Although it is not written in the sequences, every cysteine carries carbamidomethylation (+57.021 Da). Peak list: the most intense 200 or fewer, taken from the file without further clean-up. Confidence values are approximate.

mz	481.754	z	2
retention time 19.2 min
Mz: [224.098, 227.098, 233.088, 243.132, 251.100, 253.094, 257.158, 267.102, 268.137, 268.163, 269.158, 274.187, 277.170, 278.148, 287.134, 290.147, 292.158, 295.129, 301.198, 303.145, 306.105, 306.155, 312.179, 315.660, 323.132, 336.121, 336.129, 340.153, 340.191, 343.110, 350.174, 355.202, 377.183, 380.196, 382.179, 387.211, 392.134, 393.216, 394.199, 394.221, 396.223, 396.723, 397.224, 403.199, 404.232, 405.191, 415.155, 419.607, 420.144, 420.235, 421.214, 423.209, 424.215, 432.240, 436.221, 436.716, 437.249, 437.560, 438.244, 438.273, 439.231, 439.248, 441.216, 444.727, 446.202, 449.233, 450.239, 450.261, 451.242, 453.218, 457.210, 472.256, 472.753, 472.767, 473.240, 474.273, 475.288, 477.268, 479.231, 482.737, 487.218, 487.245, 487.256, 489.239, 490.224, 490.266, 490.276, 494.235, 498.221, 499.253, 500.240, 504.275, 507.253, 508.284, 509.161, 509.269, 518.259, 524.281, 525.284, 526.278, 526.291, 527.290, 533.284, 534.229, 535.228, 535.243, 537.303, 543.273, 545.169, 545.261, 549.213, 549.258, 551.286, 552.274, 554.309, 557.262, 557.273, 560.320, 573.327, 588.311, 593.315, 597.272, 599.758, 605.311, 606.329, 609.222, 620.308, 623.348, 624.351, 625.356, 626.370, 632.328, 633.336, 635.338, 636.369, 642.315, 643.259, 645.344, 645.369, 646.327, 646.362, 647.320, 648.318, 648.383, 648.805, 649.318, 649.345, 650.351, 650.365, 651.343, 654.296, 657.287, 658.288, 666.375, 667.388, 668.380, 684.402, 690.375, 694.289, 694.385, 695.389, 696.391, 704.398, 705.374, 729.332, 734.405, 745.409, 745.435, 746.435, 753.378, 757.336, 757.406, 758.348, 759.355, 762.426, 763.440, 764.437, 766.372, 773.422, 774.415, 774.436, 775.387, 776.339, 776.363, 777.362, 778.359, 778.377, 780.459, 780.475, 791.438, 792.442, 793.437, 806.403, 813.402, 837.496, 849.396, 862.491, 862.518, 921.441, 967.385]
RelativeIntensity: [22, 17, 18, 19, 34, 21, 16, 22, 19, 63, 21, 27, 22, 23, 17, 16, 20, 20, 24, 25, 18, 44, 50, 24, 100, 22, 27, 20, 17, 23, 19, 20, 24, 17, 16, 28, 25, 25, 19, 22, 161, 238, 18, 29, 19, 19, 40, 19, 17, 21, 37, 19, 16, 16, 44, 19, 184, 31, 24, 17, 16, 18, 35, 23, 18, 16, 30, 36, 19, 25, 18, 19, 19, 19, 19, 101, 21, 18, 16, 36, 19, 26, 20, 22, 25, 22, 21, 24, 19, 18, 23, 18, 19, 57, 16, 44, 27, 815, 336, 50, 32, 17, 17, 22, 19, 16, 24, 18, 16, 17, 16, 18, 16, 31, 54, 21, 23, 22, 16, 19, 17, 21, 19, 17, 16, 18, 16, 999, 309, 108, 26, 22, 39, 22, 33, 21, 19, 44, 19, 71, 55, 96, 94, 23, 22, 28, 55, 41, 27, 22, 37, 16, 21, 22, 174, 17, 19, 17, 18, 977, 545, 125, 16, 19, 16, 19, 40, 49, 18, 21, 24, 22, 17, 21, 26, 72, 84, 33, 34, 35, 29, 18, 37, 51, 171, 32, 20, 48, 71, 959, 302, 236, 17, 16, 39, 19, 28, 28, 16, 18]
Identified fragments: 251.100 = int SY | 257.158 = y2-17 | 268.163 = int PAV | 274.187 = y2 | 312.179 = y5^2 | 323.132 = b4-17 | 396.223 = y7^2 | 421.214 = b5-18 | 437.249 = y3 | 439.231 = b5 | 444.727 = y8-17^2 | 473.240 = precursor-17^2 | 507.253 = y4-17 | 518.259 = int PAVSY | 524.281 = y4 | 525.284 = y4+i | 526.291 = y4+2i | 527.290 = y4+3i | 606.329 = y5-17 | 623.348 = y5 | 624.351 = y5+i | 625.356 = y5+2i | 694.385 = y6 | 695.389 = y6+i | 696.391 = y6+2i | 773.422 = y7-18 | 774.415 = y7-17 | 791.438 = y7 | 792.442 = y7+i
Proposed sequence: GNPAVSYVR 0.99
Mods: none
Share of listed intensity explained: 55%
Bond coverage: 6 of 8
From protein: IgGFc-binding protein (FCGBP, Q9Y6R7)

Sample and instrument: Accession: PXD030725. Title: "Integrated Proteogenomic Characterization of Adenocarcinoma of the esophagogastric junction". Sample: Homo sapiens. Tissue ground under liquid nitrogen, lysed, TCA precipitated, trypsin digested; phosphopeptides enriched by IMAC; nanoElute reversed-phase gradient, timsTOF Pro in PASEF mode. Sample conditions: material: esophagogastric junction tissue. The peptides come from proteins digested with trypsin.